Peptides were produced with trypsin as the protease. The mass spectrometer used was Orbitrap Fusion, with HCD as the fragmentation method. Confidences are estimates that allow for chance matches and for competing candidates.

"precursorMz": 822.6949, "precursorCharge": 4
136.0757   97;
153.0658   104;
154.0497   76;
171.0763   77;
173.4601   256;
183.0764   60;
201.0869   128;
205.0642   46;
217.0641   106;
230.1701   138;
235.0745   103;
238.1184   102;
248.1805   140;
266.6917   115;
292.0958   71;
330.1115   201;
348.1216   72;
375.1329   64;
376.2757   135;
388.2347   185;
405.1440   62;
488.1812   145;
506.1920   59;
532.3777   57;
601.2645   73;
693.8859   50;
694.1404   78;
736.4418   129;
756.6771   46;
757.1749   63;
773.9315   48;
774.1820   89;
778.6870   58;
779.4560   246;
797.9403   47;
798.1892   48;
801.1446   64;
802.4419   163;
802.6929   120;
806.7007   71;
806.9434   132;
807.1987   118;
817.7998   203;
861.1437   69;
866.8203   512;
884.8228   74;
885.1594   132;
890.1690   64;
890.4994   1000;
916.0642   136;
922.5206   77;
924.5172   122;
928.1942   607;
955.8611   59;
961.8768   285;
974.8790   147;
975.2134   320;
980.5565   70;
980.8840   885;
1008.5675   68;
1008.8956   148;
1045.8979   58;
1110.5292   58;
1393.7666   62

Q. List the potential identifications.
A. (ac)-ASM(ox)GTLAFDEYGRPFLIIK(tmt)DQDRK(tmt), probability 0.99

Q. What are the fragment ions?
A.
ion	m/z
y1	376.28
y2	532.38
y2^2	266.69
y4^2	388.23
y11^2	916.06
y14^3	736.44
y15^3	779.46
y16^3	817.80
y17^3	866.82
y19^3	928.19
y20^3	961.88
y21^3	980.88
b2	201.09
b3	348.12
b4	405.14
b5	506.19
b2-H2O	183.08
b3-H2O	330.11
b5-H2O	488.18
b6-H2O	601.26
int. M(ox)G	205.06
int. SM(ox)-H2O	217.06
int. SM(ox)	235.07
int. SM(ox)G	292.10
imm. Y	136.08
intact tag	230.17